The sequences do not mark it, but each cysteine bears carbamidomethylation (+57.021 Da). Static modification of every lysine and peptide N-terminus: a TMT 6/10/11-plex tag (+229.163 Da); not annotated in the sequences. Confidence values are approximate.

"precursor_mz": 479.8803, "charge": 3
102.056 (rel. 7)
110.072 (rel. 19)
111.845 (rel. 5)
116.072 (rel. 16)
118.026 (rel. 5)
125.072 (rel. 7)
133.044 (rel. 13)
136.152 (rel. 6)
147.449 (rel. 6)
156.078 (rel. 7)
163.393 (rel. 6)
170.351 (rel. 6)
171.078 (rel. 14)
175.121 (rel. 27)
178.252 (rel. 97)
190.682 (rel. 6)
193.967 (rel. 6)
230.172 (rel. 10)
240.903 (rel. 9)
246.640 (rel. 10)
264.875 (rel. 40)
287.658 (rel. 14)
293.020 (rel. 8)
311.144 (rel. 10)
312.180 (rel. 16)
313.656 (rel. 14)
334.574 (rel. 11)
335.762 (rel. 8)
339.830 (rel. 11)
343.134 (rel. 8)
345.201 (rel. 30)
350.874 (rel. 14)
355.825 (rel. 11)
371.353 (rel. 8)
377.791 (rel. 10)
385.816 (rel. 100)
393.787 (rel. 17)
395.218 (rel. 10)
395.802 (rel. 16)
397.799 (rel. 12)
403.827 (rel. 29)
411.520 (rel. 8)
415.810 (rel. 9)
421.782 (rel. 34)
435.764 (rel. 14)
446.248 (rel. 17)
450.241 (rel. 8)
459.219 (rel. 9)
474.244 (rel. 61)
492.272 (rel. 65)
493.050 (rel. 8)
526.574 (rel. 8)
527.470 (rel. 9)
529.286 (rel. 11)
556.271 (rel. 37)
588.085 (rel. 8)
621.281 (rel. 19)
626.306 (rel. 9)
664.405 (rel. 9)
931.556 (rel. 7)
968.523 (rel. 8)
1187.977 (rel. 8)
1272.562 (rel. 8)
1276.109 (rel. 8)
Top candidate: DEM[+15.9949]CTPM[+15.9949]HR
Conf.: secure, 99%
Theoretical neutral mass: 1436.6049 Da
Error: +9.8 ppm
Bond coverage: 7 of 8
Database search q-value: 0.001
Protein match: Molybdopterin oxidoreductase (Dhaf_2648, B8FW62)
Residues: 728-736
Precursor neutral mass: 1436.619 Da
Order not shown by the fragments: C4-T5
Fragment annotation: 492.272 is y4-CH4SO | 474.244 is b2 | 556.271 is y4 | 345.201 is b1 | 175.121 is y1 | 110.072 is imm. H | 621.281 is b3 | 446.248 is a2 | 312.180 is y2 | 133.044 is imm. C(cam) | 230.172 is intact tag | 395.218 is y3-CH4SO | 459.219 is y3 | 102.056 is imm. E

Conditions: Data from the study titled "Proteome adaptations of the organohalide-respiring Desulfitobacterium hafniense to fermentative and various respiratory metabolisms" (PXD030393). This sample is of Desulfitobacterium hafniense DCB-2 origin. The sample: strain: DCB-2; material: cells; extract: OFF-Gel peptide fraction; fraction: 05. Proteins were digested with trypsin. Note that the data were acquired on Orbitrap Fusion Lumos with HCD fragmentation.